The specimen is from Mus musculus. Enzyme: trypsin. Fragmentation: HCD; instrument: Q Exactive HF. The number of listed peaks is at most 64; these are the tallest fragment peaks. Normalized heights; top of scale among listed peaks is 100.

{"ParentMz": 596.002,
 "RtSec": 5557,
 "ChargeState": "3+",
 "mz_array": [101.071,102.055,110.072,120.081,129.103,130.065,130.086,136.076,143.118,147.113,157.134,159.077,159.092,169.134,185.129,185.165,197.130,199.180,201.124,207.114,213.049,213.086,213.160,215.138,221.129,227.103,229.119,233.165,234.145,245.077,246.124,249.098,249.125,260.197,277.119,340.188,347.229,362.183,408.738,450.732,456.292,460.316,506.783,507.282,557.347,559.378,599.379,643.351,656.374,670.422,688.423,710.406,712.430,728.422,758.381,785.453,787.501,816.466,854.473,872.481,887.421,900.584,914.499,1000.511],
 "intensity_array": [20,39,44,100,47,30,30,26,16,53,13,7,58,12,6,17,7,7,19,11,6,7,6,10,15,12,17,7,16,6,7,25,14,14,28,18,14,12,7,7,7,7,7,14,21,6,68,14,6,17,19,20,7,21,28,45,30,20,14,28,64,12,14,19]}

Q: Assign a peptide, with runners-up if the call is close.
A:
1) VRSLTLDSWEPELLK 90%

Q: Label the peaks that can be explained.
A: 102.06 Imm-E, 120.08 b(2)-NH3++, 129.10 y(1)-H2O, 130.09 y(1)-NH3, 147.11 y(1), 159.09 Imm-W, 260.20 y(2), 340.19 internal-PEL, 456.29 b(4), 557.35 b(5), 599.38 y(5), 670.42 b(6), 710.41 y(6)-H2O, 728.42 y(6), 785.45 b(7), 854.47 b(8)-H2O, 872.48 b(8), 914.50 y(7)

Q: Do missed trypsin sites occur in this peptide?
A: 1 skipped, after R2.